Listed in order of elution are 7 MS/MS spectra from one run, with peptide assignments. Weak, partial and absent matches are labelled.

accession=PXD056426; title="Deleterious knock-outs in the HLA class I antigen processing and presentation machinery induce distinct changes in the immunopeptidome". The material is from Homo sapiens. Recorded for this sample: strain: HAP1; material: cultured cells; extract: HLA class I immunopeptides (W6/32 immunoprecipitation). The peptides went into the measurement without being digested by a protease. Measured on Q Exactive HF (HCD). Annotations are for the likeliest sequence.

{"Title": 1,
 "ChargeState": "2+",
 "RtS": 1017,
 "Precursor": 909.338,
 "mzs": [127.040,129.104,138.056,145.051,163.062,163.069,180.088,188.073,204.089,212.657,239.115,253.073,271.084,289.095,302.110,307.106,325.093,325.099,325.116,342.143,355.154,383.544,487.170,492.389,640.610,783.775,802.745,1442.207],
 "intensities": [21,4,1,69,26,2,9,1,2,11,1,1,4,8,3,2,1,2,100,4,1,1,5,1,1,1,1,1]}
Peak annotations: nothing assigned
Best candidate: no peptide assigned
Measured neutral mass: 1816.661 Da

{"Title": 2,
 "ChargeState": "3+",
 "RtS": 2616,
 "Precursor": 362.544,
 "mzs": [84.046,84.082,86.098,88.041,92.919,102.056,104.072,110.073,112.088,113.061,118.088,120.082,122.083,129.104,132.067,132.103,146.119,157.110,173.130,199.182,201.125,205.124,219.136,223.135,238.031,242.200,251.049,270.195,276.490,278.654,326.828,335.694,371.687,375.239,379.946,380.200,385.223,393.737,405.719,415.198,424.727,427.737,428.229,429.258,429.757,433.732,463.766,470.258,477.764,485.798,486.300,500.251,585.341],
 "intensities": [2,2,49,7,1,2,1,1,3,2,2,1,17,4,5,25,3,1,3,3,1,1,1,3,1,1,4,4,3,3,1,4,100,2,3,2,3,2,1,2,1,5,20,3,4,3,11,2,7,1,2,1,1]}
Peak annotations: nothing assigned
Best candidate: no reliable match
Measured neutral mass: 1084.610 Da

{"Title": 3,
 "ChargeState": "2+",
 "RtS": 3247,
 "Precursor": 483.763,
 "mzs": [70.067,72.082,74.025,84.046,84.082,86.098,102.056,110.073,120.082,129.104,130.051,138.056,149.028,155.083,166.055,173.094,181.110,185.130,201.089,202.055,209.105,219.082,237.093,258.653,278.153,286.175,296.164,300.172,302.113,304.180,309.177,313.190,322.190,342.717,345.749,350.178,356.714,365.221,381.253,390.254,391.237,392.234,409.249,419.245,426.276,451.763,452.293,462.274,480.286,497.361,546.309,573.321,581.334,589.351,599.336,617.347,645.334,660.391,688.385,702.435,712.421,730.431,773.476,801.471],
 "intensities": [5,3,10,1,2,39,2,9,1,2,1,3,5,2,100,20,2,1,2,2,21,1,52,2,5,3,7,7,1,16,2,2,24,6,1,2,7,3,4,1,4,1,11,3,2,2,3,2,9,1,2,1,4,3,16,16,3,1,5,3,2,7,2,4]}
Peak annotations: y1+ = 166.06, y2+ = 237.09, y3+ = 350.18, y6+ = 645.33, b2+ = 209.11, b3+ = 322.19, b4+ = 419.25, b5++ = 258.65, b6+ = 617.35, b6++ = 309.18, b7+ = 730.43, b8+ = 801.47, y1-CH4SO+ = 102.06, y2-CH4SO+ = 173.09, y2-H2O+ = 219.08, y3-CH4SO+ = 286.18, y6-CH4SO+ = 581.33, b3-H2O+ = 304.18, b6-H2O+ = 599.34, b6-H2O++ = 300.17, b7-H2O+ = 712.42, b7-H2O++ = 356.71, b8-H2O++ = 392.23, a2+ = 181.11, a6+ = 589.35, a7+ = 702.44, a8+ = 773.48, precursor-CH4SO++ = 451.76, int AI = 185.13, int PPT-H2O = 278.15, int PPT = 296.16, int IPPT = 409.25, int PPTLA = 480.29, Imm-P = 70.07, Imm-L/I = 86.10, Imm-H = 110.07
Best candidate: HAIPPTLAM[+15.9949]
Confidence: very high
Other possibilities: none close
Calculated mass: 965.5004 Da; Cleavages seen: 7 of 8; Protein: CCR4-NOT transcription complex subunit 1 (CNOT1, A5YKK6); Residues: 1624-1632; Measured neutral mass: 965.511 Da

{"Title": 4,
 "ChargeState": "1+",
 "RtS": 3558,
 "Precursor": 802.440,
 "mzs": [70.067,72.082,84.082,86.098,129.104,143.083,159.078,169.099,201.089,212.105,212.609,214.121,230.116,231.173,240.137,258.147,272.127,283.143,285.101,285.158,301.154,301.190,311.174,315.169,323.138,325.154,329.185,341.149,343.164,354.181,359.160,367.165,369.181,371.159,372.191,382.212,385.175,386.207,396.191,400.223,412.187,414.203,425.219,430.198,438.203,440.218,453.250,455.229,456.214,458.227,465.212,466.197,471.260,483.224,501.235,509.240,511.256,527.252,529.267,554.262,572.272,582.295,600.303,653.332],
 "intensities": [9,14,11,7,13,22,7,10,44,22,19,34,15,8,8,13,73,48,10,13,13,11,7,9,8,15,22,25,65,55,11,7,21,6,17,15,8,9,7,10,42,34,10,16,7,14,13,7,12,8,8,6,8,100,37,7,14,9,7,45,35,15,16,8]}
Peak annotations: y2+ = 231.17, b2+ = 230.12, b3+ = 301.15, b4+ = 372.19, b5+ = 501.24, b6+ = 572.27, b4-H2O+ = 354.18, b5-H2O+ = 483.22, b6-H2O+ = 554.26, int AAE = 272.13, int AAEA = 343.16, Imm-V = 72.08, Imm-L/I = 86.10
Best candidate: TQAAEALV
Confidence: moderate
Other possibilities: AAAEASAVL [very low]
Measured neutral mass: 801.433 Da

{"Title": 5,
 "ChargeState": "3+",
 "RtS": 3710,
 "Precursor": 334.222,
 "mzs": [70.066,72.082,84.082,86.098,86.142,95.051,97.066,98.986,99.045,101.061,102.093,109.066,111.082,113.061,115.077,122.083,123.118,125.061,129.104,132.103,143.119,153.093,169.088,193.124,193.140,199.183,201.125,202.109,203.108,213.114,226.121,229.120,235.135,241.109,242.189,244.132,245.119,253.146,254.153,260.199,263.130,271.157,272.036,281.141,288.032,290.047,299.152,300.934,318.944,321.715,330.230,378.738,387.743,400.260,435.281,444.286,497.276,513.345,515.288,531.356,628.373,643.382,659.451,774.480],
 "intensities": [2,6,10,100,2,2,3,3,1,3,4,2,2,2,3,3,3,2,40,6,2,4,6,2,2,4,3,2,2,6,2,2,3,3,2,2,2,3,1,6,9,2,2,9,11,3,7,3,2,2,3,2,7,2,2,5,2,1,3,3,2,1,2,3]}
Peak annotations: y1+ = 132.10, y2+ = 260.20, y5+ = 531.36, y6+ = 659.45, y6++ = 330.23, y7+ = 774.48, y7++ = 387.74, y8++ = 444.29, b6+ = 628.37, b8++ = 435.28, y2-H2O+ = 242.19, y5-H2O+ = 513.35, y6-NH3++ = 321.72, y7-H2O++ = 378.74, a2+ = 199.18, int LD-CO = 201.13, int LD = 229.12, int DK = 244.13, int KGTI = 400.26, Imm-K-NH3 = 84.08, Imm-L/I = 86.10
Best candidate: ILDKGTIKL
Confidence: very high
Other possibilities: none close
Calculated mass: 999.6328 Da; Cleavages seen: 7 of 8; Protein: C3 and PZP-like alpha-2-macroglobulin domain-containing protein 8 (CPAMD8, Q8IZJ3); Residues: 80-88; Measured neutral mass: 999.644 Da

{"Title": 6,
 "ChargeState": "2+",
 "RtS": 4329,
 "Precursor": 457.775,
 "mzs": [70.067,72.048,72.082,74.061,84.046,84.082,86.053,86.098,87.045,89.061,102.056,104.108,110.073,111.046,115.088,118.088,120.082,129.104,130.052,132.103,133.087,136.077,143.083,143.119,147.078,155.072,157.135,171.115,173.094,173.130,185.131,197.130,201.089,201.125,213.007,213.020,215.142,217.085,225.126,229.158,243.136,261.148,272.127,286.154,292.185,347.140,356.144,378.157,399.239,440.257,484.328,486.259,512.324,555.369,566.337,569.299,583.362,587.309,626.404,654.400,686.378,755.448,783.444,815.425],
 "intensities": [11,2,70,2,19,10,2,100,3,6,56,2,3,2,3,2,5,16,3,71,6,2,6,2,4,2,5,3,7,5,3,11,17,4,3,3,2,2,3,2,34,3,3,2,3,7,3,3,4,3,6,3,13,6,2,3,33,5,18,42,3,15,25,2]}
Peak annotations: y1+ = 132.10, y2+ = 261.15, b2+ = 286.15, b3+ = 399.24, b4+ = 512.32, b5+ = 583.36, b5++ = 292.19, b6+ = 654.40, b7+ = 783.44, y2-H2O+ = 243.14, b5-NH3+ = 566.34, a4+ = 484.33, a5+ = 555.37, a6+ = 626.40, a7+ = 755.45, int AA-CO = 115.09, int AA = 143.08, int IA-CO = 157.14, int AE-CO = 173.09, int IA = 185.13, int AE = 201.09, int AAE = 272.13, Imm-E-H2O = 84.05, Imm-L/I = 86.10, Imm-E = 102.06
Best candidate: RELIAAEL
Confidence: high
Other possibilities: none close
Calculated mass: 913.5233 Da; Cleavages seen: 6 of 7; Protein: tRNA (32-2'-O)-methyltransferase regulator THADA (THADA, Q6YHU6); Residues: 1672-1679; Measured neutral mass: 913.535 Da

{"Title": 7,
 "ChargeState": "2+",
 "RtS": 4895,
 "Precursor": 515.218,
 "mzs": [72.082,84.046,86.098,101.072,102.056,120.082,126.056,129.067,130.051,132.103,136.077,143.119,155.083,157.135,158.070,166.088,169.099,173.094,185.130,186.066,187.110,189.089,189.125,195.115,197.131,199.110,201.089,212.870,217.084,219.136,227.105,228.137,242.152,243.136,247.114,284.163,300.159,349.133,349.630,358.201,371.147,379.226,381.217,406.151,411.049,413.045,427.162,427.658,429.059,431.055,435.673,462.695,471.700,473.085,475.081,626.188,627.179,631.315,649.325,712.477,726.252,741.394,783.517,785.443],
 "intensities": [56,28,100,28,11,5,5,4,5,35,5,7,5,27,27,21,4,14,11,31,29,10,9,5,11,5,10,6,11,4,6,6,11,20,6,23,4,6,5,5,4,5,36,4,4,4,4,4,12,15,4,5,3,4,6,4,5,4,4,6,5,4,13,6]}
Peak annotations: nothing assigned
Best candidate: not identified
Measured neutral mass: 1028.421 Da